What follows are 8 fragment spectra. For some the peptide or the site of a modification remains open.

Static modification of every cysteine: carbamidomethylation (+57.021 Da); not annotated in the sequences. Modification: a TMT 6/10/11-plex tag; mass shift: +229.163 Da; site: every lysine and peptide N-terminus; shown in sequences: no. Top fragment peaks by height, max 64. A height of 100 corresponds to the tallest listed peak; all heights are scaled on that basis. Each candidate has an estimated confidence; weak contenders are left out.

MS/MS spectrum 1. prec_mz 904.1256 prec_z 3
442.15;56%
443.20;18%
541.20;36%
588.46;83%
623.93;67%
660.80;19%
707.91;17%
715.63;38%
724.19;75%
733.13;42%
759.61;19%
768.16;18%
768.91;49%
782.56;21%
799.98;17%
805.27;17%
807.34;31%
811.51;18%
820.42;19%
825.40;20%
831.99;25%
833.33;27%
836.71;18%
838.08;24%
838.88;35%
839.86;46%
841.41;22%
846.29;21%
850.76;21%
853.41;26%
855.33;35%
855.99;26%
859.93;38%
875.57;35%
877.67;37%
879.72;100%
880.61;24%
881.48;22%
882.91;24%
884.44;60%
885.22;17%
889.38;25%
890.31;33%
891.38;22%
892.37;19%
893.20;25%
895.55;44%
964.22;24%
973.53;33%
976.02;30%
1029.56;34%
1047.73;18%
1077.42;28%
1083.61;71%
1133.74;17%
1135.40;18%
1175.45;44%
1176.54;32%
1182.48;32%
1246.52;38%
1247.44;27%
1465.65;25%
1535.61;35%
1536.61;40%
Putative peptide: not identified
Precursor neutral mass: 2709.355 Da

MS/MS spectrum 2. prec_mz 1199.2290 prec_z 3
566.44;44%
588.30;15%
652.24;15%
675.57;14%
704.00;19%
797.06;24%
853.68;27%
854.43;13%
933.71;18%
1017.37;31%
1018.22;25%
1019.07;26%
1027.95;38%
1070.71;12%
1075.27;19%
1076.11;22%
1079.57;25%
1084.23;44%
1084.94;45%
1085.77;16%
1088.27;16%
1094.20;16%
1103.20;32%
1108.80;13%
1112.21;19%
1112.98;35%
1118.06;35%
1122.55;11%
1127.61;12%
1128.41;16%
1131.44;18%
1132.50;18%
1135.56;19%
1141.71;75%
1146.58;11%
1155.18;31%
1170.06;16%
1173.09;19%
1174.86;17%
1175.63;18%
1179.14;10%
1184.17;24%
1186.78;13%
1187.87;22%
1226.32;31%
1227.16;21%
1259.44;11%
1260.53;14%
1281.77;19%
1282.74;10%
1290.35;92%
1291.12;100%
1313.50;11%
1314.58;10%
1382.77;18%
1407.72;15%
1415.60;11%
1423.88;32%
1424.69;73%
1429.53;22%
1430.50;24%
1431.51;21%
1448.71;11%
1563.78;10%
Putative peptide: RSDAEEVDFAGWLCSTIGLNQPST(ph)PTHAAGV (0.55); else RSDAEEVDFAGWLCSTIGLNQPS(ph)TPTHAAGV (0.40)
Precursor neutral mass: 3594.665 Da
Labelled peaks, taking the likeliest candidate:
566.44  b8²⁺
588.30  b3
652.24  y7
675.57  b10²⁺
704.00  b11²⁺
797.06  b12²⁺
853.68  b13²⁺
933.71  b14²⁺
1017.37  y10
1018.22  y10 isotope
1027.95  b16²⁺
1075.27  y21-H3PO4²⁺ or b17-H2O²⁺
1084.23  b17²⁺
1084.94  b28-H3PO4³⁺
1112.98  b18²⁺
1128.41  y11-NH3
1131.44  b8
1184.17  y23-H3PO4²⁺
1226.32  b20²⁺
1259.44  y12
1260.53  b9-H2O
1290.35  b21²⁺
1423.88  b24-H3PO4²⁺
1429.53  y14
1430.50  y14 isotope

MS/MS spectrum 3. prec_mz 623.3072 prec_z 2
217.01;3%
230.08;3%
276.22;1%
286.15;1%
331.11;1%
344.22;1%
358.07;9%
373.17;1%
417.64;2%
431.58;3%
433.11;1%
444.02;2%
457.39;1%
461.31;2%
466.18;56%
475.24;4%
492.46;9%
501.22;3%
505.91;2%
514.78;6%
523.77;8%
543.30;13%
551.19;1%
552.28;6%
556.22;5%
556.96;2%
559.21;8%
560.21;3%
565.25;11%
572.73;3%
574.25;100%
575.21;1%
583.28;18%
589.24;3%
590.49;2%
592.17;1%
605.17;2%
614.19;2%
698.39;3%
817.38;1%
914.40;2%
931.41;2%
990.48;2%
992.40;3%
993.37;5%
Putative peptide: TIDRFS(ph)PT (0.98)
Error: -0.5 ppm
Precursor neutral mass: 1244.600 Da
Labelled peaks:
217.01  y2
286.15  y3-H3PO4
358.07  b4²⁺
433.11  y4-H3PO4
466.18  b6-H3PO4²⁺
514.78  b7-H3PO4²⁺
559.21  b3
560.21  b3 isotope
574.25  parent-H3PO4²⁺
589.24  y5-H3PO4
698.39  b4-NH3
817.38  y7-H3PO4

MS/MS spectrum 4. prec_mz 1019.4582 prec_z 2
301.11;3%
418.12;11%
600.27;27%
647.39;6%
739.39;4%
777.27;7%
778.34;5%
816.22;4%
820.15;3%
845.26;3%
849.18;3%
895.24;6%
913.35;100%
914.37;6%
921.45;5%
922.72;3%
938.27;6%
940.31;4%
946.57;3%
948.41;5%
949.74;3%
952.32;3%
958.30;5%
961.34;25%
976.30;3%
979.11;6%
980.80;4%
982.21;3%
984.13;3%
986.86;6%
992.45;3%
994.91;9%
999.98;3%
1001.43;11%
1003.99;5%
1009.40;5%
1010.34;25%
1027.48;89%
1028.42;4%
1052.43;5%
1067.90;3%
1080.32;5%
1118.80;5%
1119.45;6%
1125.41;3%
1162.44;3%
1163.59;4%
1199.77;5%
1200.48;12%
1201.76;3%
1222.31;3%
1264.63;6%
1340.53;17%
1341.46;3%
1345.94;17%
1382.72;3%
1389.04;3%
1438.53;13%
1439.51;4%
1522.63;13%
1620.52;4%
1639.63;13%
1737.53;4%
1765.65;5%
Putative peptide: APSDTGSLS(ph)PPWDQDR (0.99)
Error: -1.2 ppm
Precursor neutral mass: 2036.902 Da
Labelled peaks:
301.11  b1
418.12  y3
600.27  b4
777.27  y13²⁺
816.22  y6
845.26  b7
913.35  y7
914.37  y7 isotope
940.31  b8-H2O
958.30  b8
982.21  y8-H3PO4
1010.34  parent-H2O²⁺
1027.48  b9-H3PO4
1028.42  b9-H3PO4 isotope
1080.32  y8
1125.41  b9
1222.31  b10
1340.53  y12-H3PO4
1341.46  y12-H3PO4 isotope
1438.53  y12
1439.51  y12 isotope
1522.63  b13-H3PO4
1620.52  b13
1639.63  y15-H3PO4
1737.53  y15
1765.65  b15-H3PO4

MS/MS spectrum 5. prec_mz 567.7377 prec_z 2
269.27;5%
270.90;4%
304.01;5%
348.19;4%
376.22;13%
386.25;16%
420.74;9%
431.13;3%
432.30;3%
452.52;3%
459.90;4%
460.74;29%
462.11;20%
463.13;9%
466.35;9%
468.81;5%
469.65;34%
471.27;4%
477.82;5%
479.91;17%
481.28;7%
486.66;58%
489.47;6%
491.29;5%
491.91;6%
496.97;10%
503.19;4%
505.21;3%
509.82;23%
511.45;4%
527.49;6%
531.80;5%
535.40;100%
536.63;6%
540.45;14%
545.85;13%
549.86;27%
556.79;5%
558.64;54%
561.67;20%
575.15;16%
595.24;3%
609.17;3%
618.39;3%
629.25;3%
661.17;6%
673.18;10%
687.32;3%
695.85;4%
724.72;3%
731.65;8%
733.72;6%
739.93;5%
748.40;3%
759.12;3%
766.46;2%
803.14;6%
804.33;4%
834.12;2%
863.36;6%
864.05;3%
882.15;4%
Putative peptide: no peptide assigned
Precursor neutral mass: 1133.461 Da

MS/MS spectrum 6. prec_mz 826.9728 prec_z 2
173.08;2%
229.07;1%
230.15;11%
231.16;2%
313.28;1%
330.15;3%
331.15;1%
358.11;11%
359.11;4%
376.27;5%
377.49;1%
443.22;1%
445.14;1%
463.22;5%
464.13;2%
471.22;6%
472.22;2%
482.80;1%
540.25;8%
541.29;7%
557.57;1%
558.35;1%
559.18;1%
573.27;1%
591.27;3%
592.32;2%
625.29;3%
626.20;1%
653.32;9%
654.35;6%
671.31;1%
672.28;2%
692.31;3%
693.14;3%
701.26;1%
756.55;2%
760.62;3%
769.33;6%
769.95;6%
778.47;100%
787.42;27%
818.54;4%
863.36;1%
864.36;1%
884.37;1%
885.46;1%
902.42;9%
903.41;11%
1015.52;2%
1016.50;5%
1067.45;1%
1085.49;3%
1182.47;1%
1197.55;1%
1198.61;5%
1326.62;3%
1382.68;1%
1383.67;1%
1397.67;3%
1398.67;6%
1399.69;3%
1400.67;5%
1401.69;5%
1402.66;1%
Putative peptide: QLSLPLT(ph)QSK (0.95)
Error: -0.3 ppm
Precursor neutral mass: 1651.931 Da
Labelled peaks:
330.15  a1
358.11  b1
376.27  y1
463.22  y2
464.13  y2 isotope
471.22  b2
472.22  b2 isotope
540.25  b3-H2O
591.27  y3
653.32  b4-H2O
778.47  parent-H3PO4²⁺
787.42  y5-H3PO4

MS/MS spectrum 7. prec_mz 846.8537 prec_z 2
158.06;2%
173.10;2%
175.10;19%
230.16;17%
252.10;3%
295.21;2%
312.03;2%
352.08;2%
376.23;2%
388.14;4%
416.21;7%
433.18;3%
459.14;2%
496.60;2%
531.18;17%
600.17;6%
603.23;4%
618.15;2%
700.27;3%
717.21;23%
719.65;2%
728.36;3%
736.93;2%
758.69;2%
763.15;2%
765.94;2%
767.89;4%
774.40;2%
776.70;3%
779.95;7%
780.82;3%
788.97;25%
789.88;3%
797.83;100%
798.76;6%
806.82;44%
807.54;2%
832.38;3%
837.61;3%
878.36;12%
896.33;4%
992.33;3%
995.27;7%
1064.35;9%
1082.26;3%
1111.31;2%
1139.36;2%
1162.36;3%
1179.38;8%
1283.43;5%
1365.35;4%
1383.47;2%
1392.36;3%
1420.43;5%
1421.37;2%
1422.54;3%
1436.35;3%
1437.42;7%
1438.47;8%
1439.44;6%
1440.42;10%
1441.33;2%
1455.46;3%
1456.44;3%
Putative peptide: WDS(ph)YDNFSGHR (0.99)
Error: -0.2 ppm
Precursor neutral mass: 1691.693 Da
Labelled peaks:
158.06  y1-NH3
175.10  y1
312.03  y2
352.08  y3-NH3
388.14  a1
416.21  b1
531.18  b2
600.17  b3-H3PO4
603.23  y5
700.27  y6-NH3
717.21  y6
763.15  b4-H3PO4
797.83  parent-H3PO4²⁺
832.38  y7
878.36  b5-H3PO4
992.33  b6-H3PO4
995.27  y8
1064.35  y9-H3PO4
1139.36  b7-H3PO4
1162.36  y9
1179.38  y10-H3PO4
1283.43  b9-H3PO4
1420.43  b10-H3PO4
1421.37  b10-H3PO4 isotope

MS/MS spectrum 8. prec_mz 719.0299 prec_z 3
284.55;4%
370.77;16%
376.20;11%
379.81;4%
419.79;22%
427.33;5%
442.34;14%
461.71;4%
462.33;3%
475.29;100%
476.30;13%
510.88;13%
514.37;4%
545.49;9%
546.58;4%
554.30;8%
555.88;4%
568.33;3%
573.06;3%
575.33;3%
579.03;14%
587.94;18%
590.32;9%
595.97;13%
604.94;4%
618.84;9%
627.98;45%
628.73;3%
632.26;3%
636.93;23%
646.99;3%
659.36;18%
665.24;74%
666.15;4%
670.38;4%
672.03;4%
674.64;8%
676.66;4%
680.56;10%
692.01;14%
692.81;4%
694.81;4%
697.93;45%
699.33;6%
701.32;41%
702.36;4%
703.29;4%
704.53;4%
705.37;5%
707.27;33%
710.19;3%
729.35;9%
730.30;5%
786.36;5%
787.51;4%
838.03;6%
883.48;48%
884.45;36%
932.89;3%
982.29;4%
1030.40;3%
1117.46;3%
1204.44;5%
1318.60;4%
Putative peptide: RLS(ph)GDLSSM(ox)PGPGTLSVR (0.99)
Error: -1.3 ppm
Precursor neutral mass: 2154.068 Da
Labelled peaks:
370.77  b5-H3PO4²⁺
419.79  b5²⁺
427.33  b6-H3PO4²⁺
442.34  y9²⁺
510.88  b7-H2O²⁺
514.37  b8-H3PO4²⁺
568.33  b3-H3PO4
575.33  y5
587.94  b9-H3PO4²⁺
627.98  b9-H2O²⁺
632.26  y6
636.93  b9²⁺
659.36  y13²⁺
665.24  b11-H3PO4²⁺
729.35  y7
730.30  y7 isotope
786.36  y8
883.48  y9
1030.40  y10
1117.46  y11

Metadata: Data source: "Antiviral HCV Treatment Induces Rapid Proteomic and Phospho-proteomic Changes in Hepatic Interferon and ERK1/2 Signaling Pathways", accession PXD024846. The sample comes from Homo sapiens. Which instrument? Orbitrap Fusion. Expect fragment mass errors of up to 0.5 m/z.